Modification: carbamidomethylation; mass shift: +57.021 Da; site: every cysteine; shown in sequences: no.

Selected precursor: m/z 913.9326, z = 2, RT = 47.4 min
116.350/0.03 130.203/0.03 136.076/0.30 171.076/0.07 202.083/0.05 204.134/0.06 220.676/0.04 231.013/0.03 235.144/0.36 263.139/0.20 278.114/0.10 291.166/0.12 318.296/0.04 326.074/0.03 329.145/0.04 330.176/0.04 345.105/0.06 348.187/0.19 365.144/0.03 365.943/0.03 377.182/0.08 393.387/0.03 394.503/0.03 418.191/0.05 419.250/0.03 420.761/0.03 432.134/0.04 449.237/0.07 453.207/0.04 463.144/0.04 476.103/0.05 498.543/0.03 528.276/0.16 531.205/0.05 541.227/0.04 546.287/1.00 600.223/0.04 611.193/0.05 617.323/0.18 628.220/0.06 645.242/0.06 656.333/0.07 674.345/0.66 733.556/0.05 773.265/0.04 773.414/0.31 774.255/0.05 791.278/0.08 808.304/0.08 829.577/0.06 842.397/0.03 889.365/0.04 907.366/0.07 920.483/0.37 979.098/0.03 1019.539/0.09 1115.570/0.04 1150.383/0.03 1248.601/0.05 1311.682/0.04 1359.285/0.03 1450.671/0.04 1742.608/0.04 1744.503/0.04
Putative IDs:
- VYNSDDNVFVGAPTGSGK (secure, 99%)
Modifications: none
Chemical formula: C79H119N21O29
Backbone bonds with an ion: 12 of 17
Organism: Homo sapiens
Measured neutral mass: 1825.851 Da
Peak assignments: 136.076 (imm Y), 202.083 (NS internal), 204.134 (y2), 235.144 (a2), 263.139 (b2), 278.114 (YN internal), 291.166 (y3), 329.145 (DNV internal), 330.176 (y4-H2O), 345.105 (DDN internal), 348.187 (y4), 365.144 (YNS internal), 377.182 (b3), 432.134 (NSDD internal), 449.237 (y5), 528.276 (y6-H2O), 546.287 (y6), 617.323 (y7), 656.333 (y8-H2O), 674.345 (y8), 773.414 (y9), 791.278 (b7-NH3), 808.304 (b7), 889.365 (b8-H2O), 920.483 (y10), 1019.539 (y11), 1115.570 (y12-H2O), 1450.671 (y15)

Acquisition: The sample comes from Homo sapiens. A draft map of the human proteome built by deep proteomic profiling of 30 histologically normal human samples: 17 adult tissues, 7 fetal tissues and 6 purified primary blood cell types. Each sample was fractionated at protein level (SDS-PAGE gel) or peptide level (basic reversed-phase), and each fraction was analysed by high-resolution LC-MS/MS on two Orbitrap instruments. Recorded for this sample: clinical group: histologically normal; time: adult; material: B cells; extract: basic reversed-phase peptide fractionation; method: basic reversed-phase fractionation, LTQ Orbitrap Elite; fraction: 06. MS2 fragmentation method: HCD.